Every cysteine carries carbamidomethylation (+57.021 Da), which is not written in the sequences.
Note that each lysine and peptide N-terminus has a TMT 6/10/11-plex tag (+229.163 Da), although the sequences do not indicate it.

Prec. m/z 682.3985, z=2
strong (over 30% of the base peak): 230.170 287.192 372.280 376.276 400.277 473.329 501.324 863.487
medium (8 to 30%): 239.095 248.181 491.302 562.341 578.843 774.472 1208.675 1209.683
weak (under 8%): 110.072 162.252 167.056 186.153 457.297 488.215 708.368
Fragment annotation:
376.276 → y1 +K
491.302 → y2 +D
562.341 → y3 +A
863.487 → y6 +PGF
287.192 → b1 +G
400.277 → b2 +L
501.324 → b3 +T
372.280 → a2
473.329 → a3
488.215 → internal PGFAD
230.170 → whole tag
Best hit: GLTPGFADK
Estimated confidence: 0.99
Also possible: nothing close
Modified residues: only the fixed ones; Calculated mass: 1362.7913 Da; Mass error: -6.5 ppm; Bond coverage: 6 of 8; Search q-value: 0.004; Source protein: glutamate dehydrogenase [NAD(P)(+)] (glud1b, Q6P3L9); Location: 278-286; Organism: Danio rerio; Peptide ends: one end was not made by the enzyme

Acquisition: The biological material was derived from Danio rerio. Conditions of this sample: material: liver; time: 21 days exposure. Digestion protease: trypsin. Data were collected on Q Exactive.